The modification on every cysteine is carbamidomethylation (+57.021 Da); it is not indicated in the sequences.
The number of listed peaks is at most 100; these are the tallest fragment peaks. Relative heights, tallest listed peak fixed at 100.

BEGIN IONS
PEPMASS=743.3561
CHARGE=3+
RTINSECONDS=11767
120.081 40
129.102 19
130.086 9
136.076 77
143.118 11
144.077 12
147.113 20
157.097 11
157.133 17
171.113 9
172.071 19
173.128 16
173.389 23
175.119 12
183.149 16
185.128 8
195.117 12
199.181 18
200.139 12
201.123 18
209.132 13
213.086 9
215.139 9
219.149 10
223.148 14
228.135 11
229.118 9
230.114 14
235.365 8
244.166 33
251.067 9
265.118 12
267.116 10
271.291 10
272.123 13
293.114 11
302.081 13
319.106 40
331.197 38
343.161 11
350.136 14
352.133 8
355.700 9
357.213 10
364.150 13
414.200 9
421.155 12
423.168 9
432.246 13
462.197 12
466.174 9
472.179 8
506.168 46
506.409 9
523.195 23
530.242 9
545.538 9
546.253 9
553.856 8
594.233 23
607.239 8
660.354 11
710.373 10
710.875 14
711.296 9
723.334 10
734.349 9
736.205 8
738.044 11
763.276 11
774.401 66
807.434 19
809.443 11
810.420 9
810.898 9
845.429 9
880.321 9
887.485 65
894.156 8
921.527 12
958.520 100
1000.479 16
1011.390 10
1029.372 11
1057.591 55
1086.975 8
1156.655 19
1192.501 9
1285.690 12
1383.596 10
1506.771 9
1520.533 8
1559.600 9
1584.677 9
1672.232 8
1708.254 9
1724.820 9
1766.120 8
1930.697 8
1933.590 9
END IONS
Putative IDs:
* [+43.0058]-QM[+15.9949]FGAEGYEVVAINDLTSPK: fairly confident
Modifications: carbamylation on the N-terminus and oxidation on M2; Chemical formula: C97H150N24O34S; Mass error: -0.1 ppm; Intensity explained: 61%; Bonds covered: 16 of 19; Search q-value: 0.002; Order not fixed by the main ion series: E6-Y8, D15-L16
Fragment matches: imm F 120.081, y1-H2O 129.102, y1-NH3 130.086, imm Y 136.076, VA-CO internal 143.118, a1 144.077, y1 147.113, y3-H2O++ 157.097, AI-CO internal 157.133, VA internal 171.113, b1 172.071, AI internal 185.128, IN-CO internal 200.139, EV-CO internal 201.123, LT internal 215.139, IN internal 228.135, EV internal 229.118, y2 244.166, YE-CO internal 265.118, YE internal 293.114, b2-NH3 302.081, b2 319.106, y3 331.197, IND internal 343.161, EGY internal 350.136, M[+15.9949]FG internal 352.133, AIND internal 414.200, M[+15.9949]FGA internal 423.168, y4 432.246, b3 466.174, b4-NH3 506.168, b4 523.195, b5 594.233, y6 660.354, b7-NH3 763.276, y7 774.401, y8 887.485, y9 958.520, y10 1057.591, y11 1156.655, y12 1285.690

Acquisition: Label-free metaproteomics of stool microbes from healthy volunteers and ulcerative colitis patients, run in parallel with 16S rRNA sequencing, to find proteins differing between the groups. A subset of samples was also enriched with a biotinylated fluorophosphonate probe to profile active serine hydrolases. Recorded for this sample: organism: human gut microbiota; material: fecal microbes (stool). Protease: trypsin. Fragmentation was carried out by HCD, with Orbitrap Fusion as the instrument.